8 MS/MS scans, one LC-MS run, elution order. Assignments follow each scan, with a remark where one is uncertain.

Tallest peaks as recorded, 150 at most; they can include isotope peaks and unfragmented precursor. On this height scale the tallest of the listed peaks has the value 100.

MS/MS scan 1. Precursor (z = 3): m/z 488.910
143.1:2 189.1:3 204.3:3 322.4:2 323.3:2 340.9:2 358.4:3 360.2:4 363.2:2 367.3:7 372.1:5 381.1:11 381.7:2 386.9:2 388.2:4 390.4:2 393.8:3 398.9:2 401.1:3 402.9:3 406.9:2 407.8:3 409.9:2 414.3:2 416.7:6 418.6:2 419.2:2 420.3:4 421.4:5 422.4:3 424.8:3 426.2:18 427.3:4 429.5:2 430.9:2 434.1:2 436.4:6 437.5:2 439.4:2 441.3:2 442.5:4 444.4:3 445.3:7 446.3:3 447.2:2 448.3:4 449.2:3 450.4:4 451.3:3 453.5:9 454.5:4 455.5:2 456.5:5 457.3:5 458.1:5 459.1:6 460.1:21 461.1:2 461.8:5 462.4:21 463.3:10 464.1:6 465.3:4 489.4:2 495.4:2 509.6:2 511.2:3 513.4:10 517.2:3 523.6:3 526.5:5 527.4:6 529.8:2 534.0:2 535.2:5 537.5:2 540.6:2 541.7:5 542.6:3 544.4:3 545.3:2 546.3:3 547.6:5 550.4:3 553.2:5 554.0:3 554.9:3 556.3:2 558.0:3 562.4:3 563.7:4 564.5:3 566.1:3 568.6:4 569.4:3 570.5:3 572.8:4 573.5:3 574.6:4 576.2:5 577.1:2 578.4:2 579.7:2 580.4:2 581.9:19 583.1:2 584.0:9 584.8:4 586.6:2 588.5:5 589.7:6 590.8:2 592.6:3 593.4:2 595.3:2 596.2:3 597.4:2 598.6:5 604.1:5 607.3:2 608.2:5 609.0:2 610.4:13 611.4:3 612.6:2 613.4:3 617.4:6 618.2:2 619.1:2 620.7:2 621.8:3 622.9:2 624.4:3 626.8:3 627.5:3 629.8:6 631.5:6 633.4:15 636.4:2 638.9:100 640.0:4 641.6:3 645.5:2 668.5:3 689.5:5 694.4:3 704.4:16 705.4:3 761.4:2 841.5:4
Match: no confident match

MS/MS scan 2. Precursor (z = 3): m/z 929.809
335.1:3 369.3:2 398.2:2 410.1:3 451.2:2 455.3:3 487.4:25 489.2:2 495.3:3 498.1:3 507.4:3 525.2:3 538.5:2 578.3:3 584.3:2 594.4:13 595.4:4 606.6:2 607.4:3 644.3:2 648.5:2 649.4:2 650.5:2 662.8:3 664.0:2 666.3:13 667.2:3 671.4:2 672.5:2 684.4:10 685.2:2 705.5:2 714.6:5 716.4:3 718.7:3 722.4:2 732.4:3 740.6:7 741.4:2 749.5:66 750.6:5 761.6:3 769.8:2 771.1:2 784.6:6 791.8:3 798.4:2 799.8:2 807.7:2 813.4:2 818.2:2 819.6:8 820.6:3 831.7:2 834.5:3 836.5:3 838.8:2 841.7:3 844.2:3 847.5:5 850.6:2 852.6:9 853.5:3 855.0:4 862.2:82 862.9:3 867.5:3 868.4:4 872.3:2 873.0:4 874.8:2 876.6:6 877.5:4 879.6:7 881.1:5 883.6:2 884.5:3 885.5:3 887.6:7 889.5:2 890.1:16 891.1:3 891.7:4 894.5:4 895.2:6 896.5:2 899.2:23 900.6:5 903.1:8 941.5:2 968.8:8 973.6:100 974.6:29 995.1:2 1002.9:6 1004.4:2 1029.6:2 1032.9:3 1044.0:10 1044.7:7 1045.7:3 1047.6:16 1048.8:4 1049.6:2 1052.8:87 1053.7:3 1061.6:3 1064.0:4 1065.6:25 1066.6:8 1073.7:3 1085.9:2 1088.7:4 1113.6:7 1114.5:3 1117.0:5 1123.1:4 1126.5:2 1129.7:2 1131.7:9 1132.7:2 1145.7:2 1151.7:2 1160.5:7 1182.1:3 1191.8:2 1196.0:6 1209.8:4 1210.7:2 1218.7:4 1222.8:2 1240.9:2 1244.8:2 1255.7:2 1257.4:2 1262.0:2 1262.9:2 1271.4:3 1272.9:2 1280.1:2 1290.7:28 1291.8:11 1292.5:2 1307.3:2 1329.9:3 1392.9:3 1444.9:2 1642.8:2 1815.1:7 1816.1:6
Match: GTAPAASQPAGK(+27.99)PQPGPTTAPGPQPAGPPR (0.90)
Ions assigned: y10 973.6; y22++ 1052.8; y18++ 862.2; y16++ 749.5; y10 iso1 974.6; b14 1290.7; b12 1065.6; y10++ 487.4; b20-H2O++ 899.2; b12-H2O 1047.6; y6 594.4; b8-H2O 666.3; b14 iso1 1291.8; y22-NH3++ or y22-H2O++ 1044.0; b8 684.4; b12 iso1 1066.6; y20++ 968.8; b20 1815.1; b20 iso1 1816.1; y9 876.6; y6 iso1 595.4; b12-H2O iso1 1048.8; b8-H2O iso1 667.2; b10-H2O 834.5; b8 iso1 685.2; y12 1145.7; b5 398.2; b18 1642.8

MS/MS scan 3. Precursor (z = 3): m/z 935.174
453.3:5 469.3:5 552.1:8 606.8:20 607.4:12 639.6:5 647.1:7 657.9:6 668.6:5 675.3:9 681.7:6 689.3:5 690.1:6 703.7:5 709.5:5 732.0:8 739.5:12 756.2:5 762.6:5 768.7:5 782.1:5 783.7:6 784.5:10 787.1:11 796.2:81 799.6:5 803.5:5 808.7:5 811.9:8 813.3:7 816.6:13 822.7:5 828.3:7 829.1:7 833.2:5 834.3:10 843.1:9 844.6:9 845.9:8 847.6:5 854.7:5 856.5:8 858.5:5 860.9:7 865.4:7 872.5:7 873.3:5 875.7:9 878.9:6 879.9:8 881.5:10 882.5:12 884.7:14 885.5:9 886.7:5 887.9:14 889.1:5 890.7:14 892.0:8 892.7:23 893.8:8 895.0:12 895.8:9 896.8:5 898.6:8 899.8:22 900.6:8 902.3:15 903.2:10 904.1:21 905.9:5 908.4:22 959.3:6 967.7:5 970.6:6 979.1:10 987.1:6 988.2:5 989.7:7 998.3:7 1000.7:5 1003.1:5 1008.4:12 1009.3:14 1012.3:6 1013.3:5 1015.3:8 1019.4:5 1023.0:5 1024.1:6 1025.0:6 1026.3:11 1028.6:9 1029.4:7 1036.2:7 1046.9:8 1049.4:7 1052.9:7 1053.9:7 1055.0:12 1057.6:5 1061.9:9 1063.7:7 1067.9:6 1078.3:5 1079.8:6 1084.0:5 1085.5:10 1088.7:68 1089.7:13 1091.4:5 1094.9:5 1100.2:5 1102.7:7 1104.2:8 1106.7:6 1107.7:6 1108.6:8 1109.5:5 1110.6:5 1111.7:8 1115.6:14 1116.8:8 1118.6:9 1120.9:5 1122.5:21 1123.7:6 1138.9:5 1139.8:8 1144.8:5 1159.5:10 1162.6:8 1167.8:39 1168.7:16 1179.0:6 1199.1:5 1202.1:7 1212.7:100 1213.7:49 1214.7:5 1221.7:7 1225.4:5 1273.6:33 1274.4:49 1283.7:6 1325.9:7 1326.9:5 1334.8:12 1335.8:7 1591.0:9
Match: KKPDPLEIGYQAHLPPESLSQLVSR via the M+1 peak (0.50)
Ions assigned: y11 1212.7; b14++ 796.2; y11 iso1 1213.7; y21++ 1167.8; y23++ 1273.6; y16-H2O++ 904.1; y10 1115.6; b13++ 739.5; b14-H2O++ 787.1; y7-H2O 784.5; b14 1591.0; b15++ 844.6; y10 iso1 1116.8; y12 1325.9; y12 iso1 1326.9; b4 469.3

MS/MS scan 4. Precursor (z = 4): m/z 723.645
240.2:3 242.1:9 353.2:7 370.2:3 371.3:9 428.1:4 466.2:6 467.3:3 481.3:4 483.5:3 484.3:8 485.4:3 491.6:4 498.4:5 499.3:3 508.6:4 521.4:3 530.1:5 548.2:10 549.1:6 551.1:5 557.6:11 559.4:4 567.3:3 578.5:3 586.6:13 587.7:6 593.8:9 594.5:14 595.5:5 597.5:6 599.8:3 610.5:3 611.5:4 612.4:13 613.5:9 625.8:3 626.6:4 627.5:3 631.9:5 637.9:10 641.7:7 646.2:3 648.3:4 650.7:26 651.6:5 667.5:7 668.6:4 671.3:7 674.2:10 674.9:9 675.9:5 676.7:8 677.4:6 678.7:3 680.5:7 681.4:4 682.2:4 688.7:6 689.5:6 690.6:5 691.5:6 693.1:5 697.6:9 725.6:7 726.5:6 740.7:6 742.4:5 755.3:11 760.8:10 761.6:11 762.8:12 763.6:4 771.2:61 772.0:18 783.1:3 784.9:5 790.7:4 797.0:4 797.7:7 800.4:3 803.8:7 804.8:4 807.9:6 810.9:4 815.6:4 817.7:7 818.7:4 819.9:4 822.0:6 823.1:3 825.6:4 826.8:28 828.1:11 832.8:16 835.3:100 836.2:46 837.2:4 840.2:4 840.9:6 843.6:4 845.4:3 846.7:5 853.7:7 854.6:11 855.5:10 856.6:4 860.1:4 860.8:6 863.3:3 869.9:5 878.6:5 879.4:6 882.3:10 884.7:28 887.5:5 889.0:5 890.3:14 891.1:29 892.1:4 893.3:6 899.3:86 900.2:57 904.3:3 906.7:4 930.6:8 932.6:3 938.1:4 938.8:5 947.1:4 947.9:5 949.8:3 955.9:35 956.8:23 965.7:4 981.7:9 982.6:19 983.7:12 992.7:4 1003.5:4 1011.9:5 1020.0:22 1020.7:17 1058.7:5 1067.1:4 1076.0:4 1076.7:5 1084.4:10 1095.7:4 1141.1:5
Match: LQLEQIQQLQQQLQ(+0.98)LQLEEQKQR (0.30); else LQLEQIQQLQQQ(+0.98)LQLQLEEQKQR (0.25); else LQLEQIQQLQQQLQLQ(+0.98)LEEQKQR (0.10); else LQLEQ(+0.98)IQQLQQQLQLQLEEQKQR (0.05)
Too few site-determining ions to place the modification firmly.
Ions assigned under the best match: y13++ 835.3; y14++ 899.3; y12++ 771.2; y15++ 955.9; y16++ 1020.0; b5 612.4; y9++ 586.6; y13+++ 557.6; y15+++ 637.9; y17++ 1084.4; b16++ or b8 981.7; b2 242.1; b4 484.3; y4 559.4; b4 iso1 485.4

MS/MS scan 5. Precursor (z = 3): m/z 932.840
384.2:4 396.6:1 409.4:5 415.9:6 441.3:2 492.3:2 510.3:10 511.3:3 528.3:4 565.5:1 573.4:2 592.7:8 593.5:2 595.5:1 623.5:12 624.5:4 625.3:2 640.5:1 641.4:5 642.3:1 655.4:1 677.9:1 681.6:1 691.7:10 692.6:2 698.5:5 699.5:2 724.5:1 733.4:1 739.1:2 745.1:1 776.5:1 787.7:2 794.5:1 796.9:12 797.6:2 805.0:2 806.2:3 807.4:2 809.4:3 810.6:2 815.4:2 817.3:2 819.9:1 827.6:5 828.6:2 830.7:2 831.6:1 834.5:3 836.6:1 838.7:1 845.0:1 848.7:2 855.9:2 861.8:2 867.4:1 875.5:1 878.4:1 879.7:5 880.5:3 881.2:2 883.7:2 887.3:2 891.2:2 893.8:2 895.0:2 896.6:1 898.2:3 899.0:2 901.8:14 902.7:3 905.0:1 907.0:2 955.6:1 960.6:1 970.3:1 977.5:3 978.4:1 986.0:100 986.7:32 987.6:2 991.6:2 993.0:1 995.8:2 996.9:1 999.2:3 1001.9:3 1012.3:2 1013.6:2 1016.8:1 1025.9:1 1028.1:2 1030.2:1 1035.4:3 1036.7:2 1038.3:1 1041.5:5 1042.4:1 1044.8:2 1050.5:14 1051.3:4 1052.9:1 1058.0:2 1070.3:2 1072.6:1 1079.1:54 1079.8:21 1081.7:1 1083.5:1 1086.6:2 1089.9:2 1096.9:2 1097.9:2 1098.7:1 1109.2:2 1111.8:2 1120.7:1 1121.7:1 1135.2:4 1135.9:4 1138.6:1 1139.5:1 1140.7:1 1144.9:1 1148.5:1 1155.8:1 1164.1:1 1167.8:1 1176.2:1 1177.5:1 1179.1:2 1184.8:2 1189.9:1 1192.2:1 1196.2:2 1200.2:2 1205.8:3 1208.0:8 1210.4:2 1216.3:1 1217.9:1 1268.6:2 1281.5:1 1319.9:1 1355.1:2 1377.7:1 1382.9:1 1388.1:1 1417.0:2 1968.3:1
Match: (+27.99)-LLEGSLGEPAPLPLPTPQQPPAGVPHR (0.85)
Ions assigned: y19++ 986.0; y21++ 1079.1; y20++ 1050.5; y17++ 901.8; y15++ 796.9; b6-H2O 623.5; b5-H2O 510.3; y13++ 691.7; y11++ 592.7; y8++ 415.9; b7 698.5; y3 409.4; b6 641.4; b8 827.6; b6-H2O iso1 624.5; y22++ 1135.2; b3 384.2; b5 528.3; b8-H2O 809.4; b10-H2O 977.5; b5-H2O iso1 511.3; b12 1205.8; y15-H2O++ 787.7; y10 1086.6; b8 iso1 828.6; b10-H2O iso1 978.4; b6 iso1 642.3

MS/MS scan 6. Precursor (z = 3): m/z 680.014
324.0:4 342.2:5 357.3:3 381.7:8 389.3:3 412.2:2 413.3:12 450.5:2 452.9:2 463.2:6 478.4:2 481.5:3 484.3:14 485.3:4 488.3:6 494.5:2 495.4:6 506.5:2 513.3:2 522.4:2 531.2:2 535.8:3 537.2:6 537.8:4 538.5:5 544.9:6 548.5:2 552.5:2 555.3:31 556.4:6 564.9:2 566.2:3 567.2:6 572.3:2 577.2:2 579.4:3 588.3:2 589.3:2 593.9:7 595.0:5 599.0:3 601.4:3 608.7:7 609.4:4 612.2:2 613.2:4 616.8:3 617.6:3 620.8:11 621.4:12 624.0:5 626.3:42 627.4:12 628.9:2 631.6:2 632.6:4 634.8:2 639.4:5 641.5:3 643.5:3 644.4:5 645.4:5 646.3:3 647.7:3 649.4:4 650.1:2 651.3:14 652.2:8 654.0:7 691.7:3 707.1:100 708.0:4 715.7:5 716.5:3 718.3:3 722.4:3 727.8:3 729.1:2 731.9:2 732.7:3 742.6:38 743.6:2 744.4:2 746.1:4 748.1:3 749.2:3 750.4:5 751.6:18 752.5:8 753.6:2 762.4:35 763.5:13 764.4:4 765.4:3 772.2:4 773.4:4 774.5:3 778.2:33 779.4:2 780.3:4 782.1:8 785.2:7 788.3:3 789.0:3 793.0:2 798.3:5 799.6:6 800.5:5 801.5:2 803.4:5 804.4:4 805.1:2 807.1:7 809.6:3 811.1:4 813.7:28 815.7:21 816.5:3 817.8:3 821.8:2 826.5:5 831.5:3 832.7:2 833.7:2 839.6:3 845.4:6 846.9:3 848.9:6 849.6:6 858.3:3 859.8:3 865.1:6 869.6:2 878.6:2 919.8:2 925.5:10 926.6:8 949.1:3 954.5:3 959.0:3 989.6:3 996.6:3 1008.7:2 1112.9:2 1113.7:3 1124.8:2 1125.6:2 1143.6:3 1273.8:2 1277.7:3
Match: (+27.99)-LSLAAAAGDPFAYPGAGGLYK (0.85)
Ions assigned: y14++ 707.1; b7 626.3; y15++ 742.6; y8 762.4; y16++ 778.2; b6 555.3; y17++ 813.7; b16++ 751.6; b5 484.3; y8 iso1 763.5; b4 413.3; b7 iso1 627.4; y12++ 620.8; y9 925.5; y8++ 381.7; b6 iso1 556.4; b3 342.2; b5 iso1 485.3; y10 996.6; y11 1143.6

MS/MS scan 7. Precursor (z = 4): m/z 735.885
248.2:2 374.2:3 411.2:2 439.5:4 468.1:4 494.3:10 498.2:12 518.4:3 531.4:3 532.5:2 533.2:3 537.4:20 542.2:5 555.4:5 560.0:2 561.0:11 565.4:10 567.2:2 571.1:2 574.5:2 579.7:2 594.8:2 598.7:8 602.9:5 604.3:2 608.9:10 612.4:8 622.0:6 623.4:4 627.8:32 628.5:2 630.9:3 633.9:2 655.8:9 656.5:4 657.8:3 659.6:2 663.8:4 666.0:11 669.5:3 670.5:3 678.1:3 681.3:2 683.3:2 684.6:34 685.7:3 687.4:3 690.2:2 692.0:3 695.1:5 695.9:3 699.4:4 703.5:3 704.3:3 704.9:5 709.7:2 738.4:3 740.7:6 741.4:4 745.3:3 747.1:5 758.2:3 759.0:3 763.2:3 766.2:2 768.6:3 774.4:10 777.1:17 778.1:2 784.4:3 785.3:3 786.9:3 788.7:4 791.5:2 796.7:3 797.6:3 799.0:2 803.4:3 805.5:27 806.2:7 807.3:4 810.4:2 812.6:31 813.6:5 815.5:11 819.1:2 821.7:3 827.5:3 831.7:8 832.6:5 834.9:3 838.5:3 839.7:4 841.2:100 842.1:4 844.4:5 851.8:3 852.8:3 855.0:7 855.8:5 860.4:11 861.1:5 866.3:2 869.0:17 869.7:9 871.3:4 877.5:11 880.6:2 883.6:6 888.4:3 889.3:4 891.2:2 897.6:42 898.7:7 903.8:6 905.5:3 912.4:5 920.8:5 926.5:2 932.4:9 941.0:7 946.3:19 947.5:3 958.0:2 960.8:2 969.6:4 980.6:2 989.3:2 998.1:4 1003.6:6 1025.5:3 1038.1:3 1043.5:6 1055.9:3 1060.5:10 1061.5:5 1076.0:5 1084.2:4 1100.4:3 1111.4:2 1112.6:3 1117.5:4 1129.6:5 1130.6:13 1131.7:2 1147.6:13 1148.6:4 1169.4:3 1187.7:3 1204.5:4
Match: KQEIIK(+57.02)VTEQLIEAISNGDFESYTK (0.30); else KQEIIKVTEQLIEAISNGD(+57.02)FESYTK (0.10); else KQEIIKVTEQLIE(+57.02)AISNGDFESYTK (0.10); else KQEIIKVTE(+57.02)QLIEAISNGDFESYTK (0.10)
Too few site-determining ions to place the modification firmly.
Ions assigned under the best match: b14++ 841.2; b15++ 897.6; b11++ 684.6; b16+++ or b10++ 627.8; b13++ 805.5; b13+++ 537.4; y8 946.3; y20+++ 777.1; y10 1147.6; y4 498.2; b17+++ or y12++ 666.0; b14+++ 561.0; y9 1060.5; y6 774.4; b5 612.4; y9 iso1 1061.5; y10 iso1 1148.6; b6 797.6; y8 iso1 947.5; y2 248.2; y3 411.2

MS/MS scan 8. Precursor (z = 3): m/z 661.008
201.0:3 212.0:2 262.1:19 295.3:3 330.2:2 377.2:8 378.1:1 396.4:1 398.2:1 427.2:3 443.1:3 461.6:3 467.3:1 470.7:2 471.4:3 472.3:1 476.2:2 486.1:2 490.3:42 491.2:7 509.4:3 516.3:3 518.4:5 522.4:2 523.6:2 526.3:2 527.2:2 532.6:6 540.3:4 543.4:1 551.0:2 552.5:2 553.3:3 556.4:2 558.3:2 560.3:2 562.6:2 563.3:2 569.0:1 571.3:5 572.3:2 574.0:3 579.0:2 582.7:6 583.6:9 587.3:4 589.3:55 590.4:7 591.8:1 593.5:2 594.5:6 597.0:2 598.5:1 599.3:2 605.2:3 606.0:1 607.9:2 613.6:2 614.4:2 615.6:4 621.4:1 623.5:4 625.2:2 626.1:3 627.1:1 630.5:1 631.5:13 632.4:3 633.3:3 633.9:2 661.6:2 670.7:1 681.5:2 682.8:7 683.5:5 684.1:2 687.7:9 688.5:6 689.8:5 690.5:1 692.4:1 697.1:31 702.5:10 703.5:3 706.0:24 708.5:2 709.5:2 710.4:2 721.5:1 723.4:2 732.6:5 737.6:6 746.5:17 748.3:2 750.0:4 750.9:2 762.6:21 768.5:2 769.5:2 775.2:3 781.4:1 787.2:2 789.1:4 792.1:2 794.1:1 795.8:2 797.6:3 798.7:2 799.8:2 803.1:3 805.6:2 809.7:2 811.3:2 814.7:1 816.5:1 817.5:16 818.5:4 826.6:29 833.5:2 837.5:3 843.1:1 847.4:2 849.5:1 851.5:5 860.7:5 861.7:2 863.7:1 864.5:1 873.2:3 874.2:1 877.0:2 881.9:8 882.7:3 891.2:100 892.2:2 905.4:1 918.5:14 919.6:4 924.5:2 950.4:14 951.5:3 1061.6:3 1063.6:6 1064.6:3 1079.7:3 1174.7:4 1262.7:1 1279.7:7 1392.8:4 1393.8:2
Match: SLEQLDELITDLVIDSR + a sodium ion in place of a proton (+21.982 Da) (site open) (0.90)
Ions assigned: y15++ 891.2; y5 589.3; y4 490.3; b12++ 697.1; y14++ 826.6; y12++ 706.0; y13++ 762.6; y2 262.1; b13++ 746.5; y7 817.5; b8 950.4; y8 918.5; b11-H2O++ 631.5; y6 702.5; y15-H2O++ 881.9; y3 377.2; b11 1279.7; y4 iso1 491.2; y5 iso1 590.4; b9 1063.6; y8 iso1 919.6; y7 iso1 818.5; b7 837.5; y6 iso1 703.5; b9 iso1 1064.6; y9++ 516.3; b5-H2O 553.3; b8 iso1 951.5; b3 330.2; b6 708.5; y3 iso1 378.1

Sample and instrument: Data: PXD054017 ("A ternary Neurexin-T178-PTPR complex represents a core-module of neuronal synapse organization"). Organisms in this study: Mus musculus and Rattus norvegicus. Multi-epitope affinity purifications with many antibodies against synaptic proteins, using solubilized mouse brain membranes, were analysed by label-free MS to map trans-synaptic protein networks; IgG and target-knockout APs serve as negative controls. Knockdown of the tetraspanin T178B in cultured neurons tested its role in the Neurexin-T178-PTPR core module. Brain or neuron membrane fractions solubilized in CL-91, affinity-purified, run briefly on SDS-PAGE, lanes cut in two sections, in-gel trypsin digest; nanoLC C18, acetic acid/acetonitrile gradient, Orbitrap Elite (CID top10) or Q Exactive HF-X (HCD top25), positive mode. Sample details: material: brain membrane fraction; treatment: affinity purification with anti-RTN4R; method: Orbitrap Elite, CID top10. For digestion, trypsin was used. Expect fragment mass errors of up to 0.5 m/z.